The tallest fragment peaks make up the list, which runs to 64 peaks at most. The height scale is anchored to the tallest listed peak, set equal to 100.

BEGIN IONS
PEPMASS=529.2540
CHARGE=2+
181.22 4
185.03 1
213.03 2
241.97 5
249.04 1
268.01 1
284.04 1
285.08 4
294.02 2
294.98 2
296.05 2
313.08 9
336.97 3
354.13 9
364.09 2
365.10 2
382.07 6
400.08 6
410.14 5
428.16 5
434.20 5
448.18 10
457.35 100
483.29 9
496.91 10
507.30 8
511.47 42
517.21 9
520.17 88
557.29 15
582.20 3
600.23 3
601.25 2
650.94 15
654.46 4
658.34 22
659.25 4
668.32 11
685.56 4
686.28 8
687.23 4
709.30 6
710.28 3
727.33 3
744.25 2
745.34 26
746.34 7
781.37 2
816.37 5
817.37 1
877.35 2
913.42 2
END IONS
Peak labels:
y(1) +R(+6.02)	181.22
y(3) +ND	410.14
y(4) +F	557.29
y(5) +T	658.34
y(6) +S	745.34
y(7) +A	816.37
y(8)++ +P	457.35
b(3) +SGP	241.97
b(4) +A	313.08
b(5) +S	400.08
b(9)	877.35
y(6)-H2O	727.33
y(8)-H2O++	448.18
b(5)-H2O	382.07
b(6)-H2O	483.29
b(8)-H2O	744.25
a(4)	285.08
parent-H2O++	520.17
y(5) 13C	659.25
y(6) 13C	746.34
y(7) 13C	817.37
Proposed sequence: SGPASTFNDR(+6.02)
Estimated confidence: 99%
Formula: C37[13C]6H66N14O17 | Mass error: +0.3 ppm | Share of listed intensity explained: 66% | From protein: Leucine--tRNA ligase, cytoplasmic (LARS1, Q9P2J5) | Location: 786-795 | Observed mass: 1056.493 Da | Stretches of unproven order: S1-G2, N8-D9

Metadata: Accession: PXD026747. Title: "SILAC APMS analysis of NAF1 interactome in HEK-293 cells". Species: Homo sapiens. Experimental condition: strain: Flp-In T-REx 293; material: cells; time: 3 h induction. Digested with trypsin. Acquired on LTQ Orbitrap Elite. MS2 resolution: low (0.5 m/z tolerance).